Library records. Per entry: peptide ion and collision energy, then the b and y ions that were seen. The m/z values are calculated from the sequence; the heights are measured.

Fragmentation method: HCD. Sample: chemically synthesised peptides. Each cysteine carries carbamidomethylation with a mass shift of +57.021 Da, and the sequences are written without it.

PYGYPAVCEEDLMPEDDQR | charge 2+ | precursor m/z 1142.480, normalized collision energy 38
* (175.119 120) "y1"
* (261.123 509) "b2"
* (303.178 999) "y2"
* (318.145 909) "b3"
* (418.204 260) "y3"
* (481.208 140) "b4"
* (533.231 110) "y4"
* (649.298 80) "b6"
* (759.327 609) "y6"
* (890.367 170) "y7"
* (1003.451 360) "y8"
* (1118.478 100) "y9"
* (1247.521 80) "y10"
* (1376.563 70) "y11"
* (1536.594 120) "y12"
* (1706.700 20) "y14"
* (1803.752 30) "y15"

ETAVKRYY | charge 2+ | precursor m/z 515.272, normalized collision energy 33
* (182.081 210) "y1"
* (231.098 110) "b2"
* (302.135 120) "b3"
* (315.174 40) "y4 2+"
* (343.203 40) "b6 2+"
* (345.145 80) "y2"
* (364.708 170) "y5 2+"
* (400.227 380) "y6 2+"
* (424.735 370) "b7 2+"
* (450.751 450) "y7 2+"
* (501.246 330) "y3"
* (629.341 999) "y4"
* (685.399 20) "b6"
* (728.409 559) "y5"
* (799.446 759) "y6"
* (848.462 60) "b7"
* (900.494 70) "y7"

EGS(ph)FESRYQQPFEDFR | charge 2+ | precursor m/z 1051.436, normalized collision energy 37
* (175.119 140) "y1"
* (322.187 999) "y2"
* (437.214 70) "y3"
* (566.257 20) "y4"
* (736.849 160) "y11 2+"
* (801.371 20) "y12 2+"
* (810.378 190) "y6"
* (874.905 50) "y13 2+"
* (938.437 100) "y7"
* (1066.495 100) "y8"
* (1229.559 90) "y9"
* (1665.658 30) "b13"

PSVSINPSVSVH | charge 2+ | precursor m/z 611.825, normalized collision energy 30
* (156.077 629) "y1"
* (185.092 579) "b2"
* (255.145 110) "y2"
* (284.160 290) "b3"
* (342.177 350) "y3"
* (371.193 370) "b4"
* (441.246 80) "y4"
* (484.277 100) "b5"
* (528.278 100) "y5"
* (598.320 210) "b6"
* (625.330 999) "y6"
* (739.373 559) "y7"
* (852.457 210) "y8"
* (881.473 30) "b9"
* (939.489 569) "y9"
* (968.505 20) "b10"
* (1038.558 270) "y10"
* (1125.590 240) "y11"

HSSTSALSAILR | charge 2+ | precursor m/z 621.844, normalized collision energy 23
* (175.119 120) "y1"
* (225.098 809) "b2"
* (288.203 90) "y2"
* (312.130 50) "b3"
* (401.287 90) "y3"
* (413.178 150) "b4"
* (472.324 50) "y4"
* (500.210 90) "b5"
* (553.314 100) "y11 2+"
* (559.356 90) "y5"
* (571.247 40) "b6"
* (672.440 110) "y6"
* (684.331 90) "b7"
* (743.477 140) "y7"
* (771.363 50) "b8"
* (830.509 280) "y8"
* (931.557 270) "y9"
* (955.484 60) "b10"
* (1018.589 999) "y10"
* (1068.568 90) "b11"
* (1105.621 919) "y11"

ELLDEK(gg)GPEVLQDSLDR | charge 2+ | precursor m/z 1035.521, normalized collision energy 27
* (175.119 100) "y1"
* (243.134 70) "b2"
* (290.146 50) "y2"
* (471.245 50) "b4"
* (490.262 160) "y4"
* (600.288 100) "b5"
* (605.289 130) "y5"
* (733.348 210) "y6"
* (735.881 140) "y12 2+"
* (800.402 50) "y13 2+"
* (842.425 200) "b6"
* (846.432 360) "y7"
* (857.916 250) "y14 2+"
* (899.447 70) "b7"
* (914.458 120) "y15 2+"
* (945.500 90) "y8"
* (1171.595 430) "y10"
* (1224.611 80) "b10"
* (1228.617 999) "y11"
* (1470.755 170) "y12"
* (1714.824 80) "y14"

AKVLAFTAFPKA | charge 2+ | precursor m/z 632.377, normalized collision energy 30
* (200.139 999) "b2"
* (218.150 130) "y2"
* (299.208 589) "b3"
* (315.203 939) "y3"
* (412.292 280) "b4"
* (462.271 240) "y4"
* (483.329 130) "b5"
* (533.308 100) "y5"
* (596.858 210) "y11 2+"
* (630.397 50) "b6"
* (634.356 190) "y6"
* (781.424 440) "y7"
* (802.482 100) "b8"
* (852.461 629) "y8"
* (949.551 240) "b9"
* (965.545 979) "y9"
* (1046.603 30) "b10"
* (1064.614 899) "y10"

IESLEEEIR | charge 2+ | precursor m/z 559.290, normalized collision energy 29
* (175.119 30) "y1"
* (243.134 330) "b2"
* (288.203 60) "y2"
* (330.166 80) "b3"
* (417.246 30) "y3"
* (546.288 100) "y4"
* (675.331 220) "y5"
* (788.415 110) "y6"
* (875.447 999) "y7"
* (1004.490 220) "y8"

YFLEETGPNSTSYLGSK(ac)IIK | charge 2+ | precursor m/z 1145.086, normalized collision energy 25
* (147.113 50) "y1"
* (260.197 150) "y2"
* (311.139 340) "b2"
* (373.281 100) "y3"
* (424.223 140) "b3"
* (543.386 60) "y4"
* (553.266 190) "b4"
* (630.419 130) "y5"
* (682.308 210) "b5"
* (687.440 470) "y6"
* (725.401 70) "y13 2+"
* (753.912 40) "y14 2+"
* (783.356 240) "b6"
* (800.524 250) "y7"
* (804.436 50) "y15 2+"
* (840.377 260) "b7"
* (868.957 50) "y16 2+"
* (933.478 150) "y17 2+"
* (963.587 160) "y8"
* (990.020 370) "y18 2+"
* (1050.619 330) "y9"
* (1051.473 40) "b9"
* (1138.505 70) "b10"
* (1151.667 230) "y10"
* (1238.699 260) "y11"
* (1449.795 869) "y13"
* (1506.816 999) "y14"
* (1602.732 70) "b14"
* (1607.864 559) "y15"
* (1736.906 210) "y16"